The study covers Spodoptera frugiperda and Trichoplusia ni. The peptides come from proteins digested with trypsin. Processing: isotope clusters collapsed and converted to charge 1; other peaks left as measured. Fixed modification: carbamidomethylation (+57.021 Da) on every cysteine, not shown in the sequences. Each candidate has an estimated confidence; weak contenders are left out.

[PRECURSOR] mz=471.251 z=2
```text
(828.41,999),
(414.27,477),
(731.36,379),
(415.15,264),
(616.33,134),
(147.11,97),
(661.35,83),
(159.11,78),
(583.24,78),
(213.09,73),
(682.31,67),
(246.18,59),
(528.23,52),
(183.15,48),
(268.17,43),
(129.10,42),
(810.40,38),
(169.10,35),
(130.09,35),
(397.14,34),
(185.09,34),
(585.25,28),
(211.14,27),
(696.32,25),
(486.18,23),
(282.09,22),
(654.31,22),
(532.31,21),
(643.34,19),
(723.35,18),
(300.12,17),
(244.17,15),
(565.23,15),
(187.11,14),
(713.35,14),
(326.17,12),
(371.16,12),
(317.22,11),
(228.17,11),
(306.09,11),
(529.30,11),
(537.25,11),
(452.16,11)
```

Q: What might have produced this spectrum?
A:
  LPDSDPAVK	99%

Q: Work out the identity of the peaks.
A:
828.41: y8
414.27: y4
731.36: y7
415.15: int(PDSD)
616.33: y6
147.11: y1
583.24: int(PDSDPA)
213.09: int(PD)
246.18: y2
528.23: b5
183.15: a2
268.17: int(PAV)
129.10: y1-H2O
810.40: y8-H2O
169.10: int(PA)
130.09: y1-NH3
185.09: int(PD-CO)
211.14: b2
696.32: b7
300.12: int(PDS)
713.35: y7-H2O
326.17: b3
371.16: int(SDPA)
317.22: y3
228.17: y2-H2O
529.30: y5

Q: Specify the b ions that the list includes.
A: b2, b3, b5 and b7.

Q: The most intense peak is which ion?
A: m/z 828.41 is y8: the last 8 residues (PDSDPAVK), charge 1+.